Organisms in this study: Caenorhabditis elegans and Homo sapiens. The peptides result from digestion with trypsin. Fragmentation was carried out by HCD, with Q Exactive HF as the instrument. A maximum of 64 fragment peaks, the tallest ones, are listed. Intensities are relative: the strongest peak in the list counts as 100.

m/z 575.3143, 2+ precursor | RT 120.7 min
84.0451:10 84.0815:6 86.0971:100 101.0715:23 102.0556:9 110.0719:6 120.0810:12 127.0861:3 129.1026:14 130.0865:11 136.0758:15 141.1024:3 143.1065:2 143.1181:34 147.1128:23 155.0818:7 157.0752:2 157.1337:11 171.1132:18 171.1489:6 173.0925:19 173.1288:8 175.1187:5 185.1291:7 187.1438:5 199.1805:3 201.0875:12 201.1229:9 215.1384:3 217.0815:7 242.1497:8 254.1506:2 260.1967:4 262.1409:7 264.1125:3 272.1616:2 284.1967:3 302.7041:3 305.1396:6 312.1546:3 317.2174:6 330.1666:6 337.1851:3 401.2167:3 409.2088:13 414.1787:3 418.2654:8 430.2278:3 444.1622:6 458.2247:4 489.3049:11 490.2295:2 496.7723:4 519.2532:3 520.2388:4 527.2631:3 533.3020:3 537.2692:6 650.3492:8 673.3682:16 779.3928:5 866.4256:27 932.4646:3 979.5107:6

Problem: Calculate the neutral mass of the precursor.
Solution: The m/z less the proton mass (1.00728), all multiplied by 2, is 1148.614 Da.

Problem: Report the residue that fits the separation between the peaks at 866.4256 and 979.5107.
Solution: The difference is 113.0851, which corresponds to leucine or isoleucine (L/I), residue mass 113.0841.

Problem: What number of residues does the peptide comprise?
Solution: Its length is 10 residues.

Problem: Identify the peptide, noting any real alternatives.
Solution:
1) GLISELQFDK, probability 0.99

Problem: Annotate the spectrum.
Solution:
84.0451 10 imm E-H2O
84.0815 6 imm K-NH3
86.0971 100 imm L/I
101.0715 23 imm Q
102.0556 9 imm E
110.0719 6 unknown
120.0810 12 imm F
127.0861 3 unknown
129.1026 14 y1-H2O
130.0865 11 y1-NH3
136.0758 15 unknown
141.1024 3 unknown
143.1065 2 unknown
143.1181 34 a2
147.1128 23 y1
155.0818 7 unknown
157.0752 2 unknown
157.1337 11 unknown
171.1132 18 b2
171.1489 6 unknown
173.0925 19 unknown
173.1288 8 int(IS-CO)
175.1187 5 unknown
185.1291 7 unknown
187.1438 5 unknown
199.1805 3 unknown
201.0875 12 unknown
201.1229 9 int(IS)
215.1384 3 unknown
217.0815 7 int(SE)
242.1497 8 int(LQ)
254.1506 2 unknown
260.1967 4 unknown
262.1409 7 y2
264.1125 3 unknown
272.1616 2 unknown
284.1967 3 b3
302.7041 3 unknown
305.1396 6 unknown
312.1546 3 int(ISE-H2O)
317.2174 6 unknown
330.1666 6 int(ISE)
337.1851 3 unknown
401.2167 3 unknown
409.2088 13 y3
414.1787 3 unknown
418.2654 8 unknown
430.2278 3 unknown
444.1622 6 unknown
458.2247 4 int(SELQ)
489.3049 11 unknown
490.2295 2 unknown
496.7723 4 unknown
519.2532 3 y4-H2O
520.2388 4 y4-NH3
527.2631 3 unknown
533.3020 3 unknown
537.2692 6 y4
650.3492 8 y5
673.3682 16 unknown
779.3928 5 y6
866.4256 27 y7
932.4646 3 unknown
979.5107 6 y8

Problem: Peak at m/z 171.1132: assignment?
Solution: Peak at m/z 171.1132, assigned b2: the first 2 residues (GL), charge 1+.

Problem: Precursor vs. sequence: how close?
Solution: The error is +5.5 ppm, given a calculated m/z of 575.3111.

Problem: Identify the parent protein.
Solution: Vitellogenin-2 (vit-2, P05690, Caenorhabditis elegans), residues 118 to 127.

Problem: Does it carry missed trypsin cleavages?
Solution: Zero.